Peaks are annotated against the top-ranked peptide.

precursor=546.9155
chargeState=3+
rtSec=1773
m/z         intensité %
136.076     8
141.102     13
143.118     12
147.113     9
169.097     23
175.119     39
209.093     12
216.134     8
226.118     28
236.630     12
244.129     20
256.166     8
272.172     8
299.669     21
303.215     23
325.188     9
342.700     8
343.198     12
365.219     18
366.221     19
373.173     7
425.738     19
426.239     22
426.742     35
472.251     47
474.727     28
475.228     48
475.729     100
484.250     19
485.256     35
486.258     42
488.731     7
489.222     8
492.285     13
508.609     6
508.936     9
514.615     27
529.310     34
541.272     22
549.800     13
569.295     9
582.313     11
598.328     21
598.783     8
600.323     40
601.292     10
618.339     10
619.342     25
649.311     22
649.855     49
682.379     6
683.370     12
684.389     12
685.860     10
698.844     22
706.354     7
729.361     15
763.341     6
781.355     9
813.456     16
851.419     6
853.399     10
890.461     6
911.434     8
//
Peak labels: y1+ +R 175.12; y4+ +PAE 472.25; y4++ 236.63; y5+ +E 601.29; y6+ +Q 729.36; b5+ 600.32; b5-H2O+ 582.31; b6-H3PO4+ 683.37; b6-H2O+ 763.34
What it could be: {"WRGSLT(+79.97)EQEPAER": "60%", "WRGS(+79.97)LTEQEPAER": "35%"}
Positional isomers that this scan does not fully resolve.
From protein: Protein phosphatase 1 regulatory subunit 12B (Ppp1r12b, Q8BG95)
Position in protein: 26-38
Protein's organism: Mus musculus

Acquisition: The material is from Mus musculus. Sample conditions: strain: C57; material: sensorimotor cortex homogenate; treatment: monomeric alpha-synuclein (control); time: 3 months post-injection; extract: phosphopeptide enrichment (PolyMAC). The sample was digested using trypsin. Note that the data were acquired on Orbitrap Fusion Lumos with HCD fragmentation.